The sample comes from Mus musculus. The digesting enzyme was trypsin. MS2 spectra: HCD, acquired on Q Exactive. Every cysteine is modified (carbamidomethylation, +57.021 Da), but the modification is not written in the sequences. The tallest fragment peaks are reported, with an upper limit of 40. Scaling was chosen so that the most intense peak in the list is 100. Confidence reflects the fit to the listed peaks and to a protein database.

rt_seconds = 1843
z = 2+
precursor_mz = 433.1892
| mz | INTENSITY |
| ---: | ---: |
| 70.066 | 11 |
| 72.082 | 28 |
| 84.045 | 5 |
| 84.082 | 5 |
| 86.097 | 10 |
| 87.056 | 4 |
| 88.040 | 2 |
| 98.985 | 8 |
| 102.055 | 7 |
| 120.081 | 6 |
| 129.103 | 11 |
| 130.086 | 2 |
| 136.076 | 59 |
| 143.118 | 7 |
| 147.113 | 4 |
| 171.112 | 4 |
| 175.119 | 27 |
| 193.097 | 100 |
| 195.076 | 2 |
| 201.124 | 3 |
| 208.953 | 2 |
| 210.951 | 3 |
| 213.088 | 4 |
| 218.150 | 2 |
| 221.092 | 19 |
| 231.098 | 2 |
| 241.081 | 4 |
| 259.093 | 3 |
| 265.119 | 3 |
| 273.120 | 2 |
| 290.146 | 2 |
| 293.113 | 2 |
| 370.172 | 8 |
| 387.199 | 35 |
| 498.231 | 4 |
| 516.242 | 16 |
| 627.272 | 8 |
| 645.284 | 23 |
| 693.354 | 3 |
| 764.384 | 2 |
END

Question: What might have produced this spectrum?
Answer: GYEEPDR, firm

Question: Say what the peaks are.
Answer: 70.066 = imm P | 84.045 = imm E-H2O | 88.040 = imm D | 102.055 = imm E | 136.076 = imm Y | 175.119 = y1 | 193.097 = a2 | 213.088 = internal-PD | 221.092 = b2 | 231.098 = internal-EE-CO | 241.081 = internal-EE-H2O | 259.093 = internal-EE | 265.119 = internal-YE-CO | 273.120 = y2-NH3 | 290.146 = y2 | 293.113 = internal-YE | 370.172 = y3-NH3 | 387.199 = y3 | 498.231 = y4-H2O | 516.242 = y4 | 627.272 = y5-H2O | 645.284 = y5

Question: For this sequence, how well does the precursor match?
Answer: Theoretical m/z = 433.1880, thus error = +2.9 ppm.

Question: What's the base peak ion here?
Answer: Peak m/z 193.097 -> a2: the first 2 residues (GY), charge 1+, minus CO.

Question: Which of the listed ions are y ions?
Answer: y1, y2, y3, y4 and y5.